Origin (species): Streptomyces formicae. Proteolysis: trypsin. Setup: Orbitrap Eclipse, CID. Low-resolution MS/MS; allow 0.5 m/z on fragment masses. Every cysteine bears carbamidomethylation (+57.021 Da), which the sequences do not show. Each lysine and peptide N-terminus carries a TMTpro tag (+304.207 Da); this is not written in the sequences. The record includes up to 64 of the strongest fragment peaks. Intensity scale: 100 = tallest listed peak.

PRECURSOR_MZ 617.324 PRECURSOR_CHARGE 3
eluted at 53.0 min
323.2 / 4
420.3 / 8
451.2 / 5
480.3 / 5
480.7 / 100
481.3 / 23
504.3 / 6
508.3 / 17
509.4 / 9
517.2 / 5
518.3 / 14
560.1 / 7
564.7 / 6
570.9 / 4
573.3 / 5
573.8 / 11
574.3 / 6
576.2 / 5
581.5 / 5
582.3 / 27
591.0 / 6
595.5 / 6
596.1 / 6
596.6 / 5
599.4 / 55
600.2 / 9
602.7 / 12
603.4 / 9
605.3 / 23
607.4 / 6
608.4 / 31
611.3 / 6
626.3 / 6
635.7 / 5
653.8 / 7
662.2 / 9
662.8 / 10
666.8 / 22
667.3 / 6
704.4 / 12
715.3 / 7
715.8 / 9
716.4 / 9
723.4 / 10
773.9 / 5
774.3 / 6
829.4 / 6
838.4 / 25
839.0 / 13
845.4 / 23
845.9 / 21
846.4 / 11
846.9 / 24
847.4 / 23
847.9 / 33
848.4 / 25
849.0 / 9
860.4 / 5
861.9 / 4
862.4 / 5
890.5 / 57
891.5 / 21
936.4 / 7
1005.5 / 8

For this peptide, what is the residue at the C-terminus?
Arginine, symbol R.

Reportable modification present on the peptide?
Nope.

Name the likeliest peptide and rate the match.
DRGVIDGEGELTER 99%

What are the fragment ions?
480.7 is b6^2, 890.5 is y8, 838.4 is b13^2, 666.8 is b10^2, 891.5 is y8 isotope, 518.3 is y4, 602.7 is b9^2, 704.4 is y6, 573.8 is b8^2, 723.4 is b11^2, 715.8 is y13^2, 1005.5 is y9, 420.3 is b1, 773.9 is b12^2

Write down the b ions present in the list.
b1, b6, b8, b9, b10, b11, b12 and b13.

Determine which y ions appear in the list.
y4, y6, y8, y9 and y13.

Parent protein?
SalK (KY5_7115c, A0A291QKZ4), residues 227 to 240.